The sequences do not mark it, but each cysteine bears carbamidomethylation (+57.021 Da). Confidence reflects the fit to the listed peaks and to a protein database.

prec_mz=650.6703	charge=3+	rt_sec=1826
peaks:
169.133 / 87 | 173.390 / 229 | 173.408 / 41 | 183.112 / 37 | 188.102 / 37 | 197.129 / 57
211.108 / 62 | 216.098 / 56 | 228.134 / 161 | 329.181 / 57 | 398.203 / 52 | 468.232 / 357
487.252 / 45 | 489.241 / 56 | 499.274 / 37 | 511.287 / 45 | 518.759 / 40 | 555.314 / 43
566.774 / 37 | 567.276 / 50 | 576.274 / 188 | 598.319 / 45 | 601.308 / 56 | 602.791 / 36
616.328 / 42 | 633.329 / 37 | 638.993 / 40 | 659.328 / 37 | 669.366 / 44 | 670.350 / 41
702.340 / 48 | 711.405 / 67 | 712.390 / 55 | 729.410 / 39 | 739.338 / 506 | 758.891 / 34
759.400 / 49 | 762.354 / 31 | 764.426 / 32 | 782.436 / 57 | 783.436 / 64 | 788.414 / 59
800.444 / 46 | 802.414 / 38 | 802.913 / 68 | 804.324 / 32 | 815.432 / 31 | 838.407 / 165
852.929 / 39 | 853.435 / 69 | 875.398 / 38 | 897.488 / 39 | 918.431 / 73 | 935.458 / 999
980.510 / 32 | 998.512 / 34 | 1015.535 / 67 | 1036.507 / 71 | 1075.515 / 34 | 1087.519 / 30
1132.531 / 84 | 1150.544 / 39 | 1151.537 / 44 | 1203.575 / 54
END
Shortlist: {"LNTSLSLANTPVYSNNNK": "confident"}
Modified residues: none | Formula: C83H136N24O30 | Intensity explained: 77% | Backbone bonds with an ion: 12 of 17 | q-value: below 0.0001 | Protein match: Periplasmic oligopeptide-binding protein (oppA, A0A0D8FXN5) | Location: 108-125 | Taxon: Ferrimicrobium acidiphilum | Precursor neutral mass: 1948.989 Da
Fragment assignments: {"169.133": "int(PV-CO)", "188.102": "y3++", "197.129": "int(PV)", "211.108": "b2-NH3+", "216.098": "int(NT)", "228.134": "b2+", "329.181": "b3+", "398.203": "b4-H2O+", "468.232": "y8++", "489.241": "y4+", "511.287": "b5-H2O+", "518.759": "y9++", "566.774": "y10-H2O++", "567.276": "y10-H2O++ 13C", "576.274": "y5+", "598.319": "b6-H2O+", "616.328": "b6+", "659.328": "y12-NH3++", "711.405": "b7-H2O+", "712.390": "b7-NH3+", "729.410": "b7+", "739.338": "y6+", "758.891": "y14-H2O++", "782.436": "b8-H2O+", "800.444": "b8+", "802.414": "y15-H2O++", "802.913": "y15-H2O++ 13C", "838.407": "y7+", "852.929": "y16-H2O++", "853.435": "y16-H2O++ 13C", "918.431": "y8-NH3+", "935.458": "y8+", "998.512": "b10-NH3+", "1015.535": "b10+", "1036.507": "y9+", "1132.531": "y10-H2O+", "1150.544": "y10+", "1151.537": "y10+ 13C", "1203.575": "y11-H2O+"}

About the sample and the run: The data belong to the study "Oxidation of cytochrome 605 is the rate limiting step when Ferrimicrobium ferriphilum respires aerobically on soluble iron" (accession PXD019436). Organism: Ferrimicrobium acidiphilum DSM 19497. Recorded for this sample: run type: fraction series; strain: DSM 19497; material: cells; fraction: basic reverse phase fraction 11. Digestion protease: trypsin. Spectra were acquired by HCD fragmentation; the instrument was Orbitrap Fusion.